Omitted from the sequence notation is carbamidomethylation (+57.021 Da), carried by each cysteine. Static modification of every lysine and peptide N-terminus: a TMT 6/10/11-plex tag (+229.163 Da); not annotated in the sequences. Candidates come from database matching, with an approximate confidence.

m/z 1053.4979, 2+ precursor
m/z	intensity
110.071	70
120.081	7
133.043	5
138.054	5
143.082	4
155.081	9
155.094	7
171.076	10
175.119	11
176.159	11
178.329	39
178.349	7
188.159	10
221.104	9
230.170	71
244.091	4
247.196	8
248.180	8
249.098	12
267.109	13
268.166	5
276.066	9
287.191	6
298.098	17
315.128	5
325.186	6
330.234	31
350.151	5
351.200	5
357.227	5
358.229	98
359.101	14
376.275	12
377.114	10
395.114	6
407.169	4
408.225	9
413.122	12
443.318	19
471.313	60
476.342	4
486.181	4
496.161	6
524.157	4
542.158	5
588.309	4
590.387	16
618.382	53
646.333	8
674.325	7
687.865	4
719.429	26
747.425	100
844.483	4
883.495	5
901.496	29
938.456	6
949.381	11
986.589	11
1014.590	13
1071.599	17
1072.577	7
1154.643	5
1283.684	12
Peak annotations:
- b1, 358.23
- b2, 471.31
- b3, 618.38
- b4, 747.43
- b5, 844.48
- b6, 901.50
- b7, 1014.59
- b8, 1071.60
- b6-H2O, 883.50
- b9-CH4SO, 1154.64
- b10-CH4SO, 1283.68
- a1, 330.23
- a2, 443.32
- a3, 590.39
- a4, 719.43
- a7, 986.59
- internal-PG, 155.08
- internal-EH-H2O, 249.10
- internal-EH, 267.11
- internal-PGL, 268.17
- internal-CD, 276.07
- internal-HC, 298.10
- internal-PGLG, 325.19
- internal-CDT-H2O, 359.10
- internal-CDT, 377.11
- internal-HCD, 413.12
- immonium H, 110.07
- immonium F, 120.08
- immonium C(cam), 133.04
- tag ion, 230.17
Proposed peptide: QIFEPGLGM(ox)EHCDTLN
Confidence in the match: 0.98
Other candidates: nothing close
Calculated monoisotopic mass: 2104.9761 Da
Precursor mass error: +2.5 ppm
Cleavages seen: 8 of 15
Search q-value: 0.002
Taxon: Homo sapiens
Termini: one end was not made by the enzyme

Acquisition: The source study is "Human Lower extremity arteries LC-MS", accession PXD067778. Species sampled: Homo sapiens. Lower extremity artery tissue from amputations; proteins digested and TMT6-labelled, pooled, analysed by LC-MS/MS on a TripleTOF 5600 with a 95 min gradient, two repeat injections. The sample: material: lower extremity artery. Digestion: trypsin. Acquired on TripleTOF 5600 with HCD.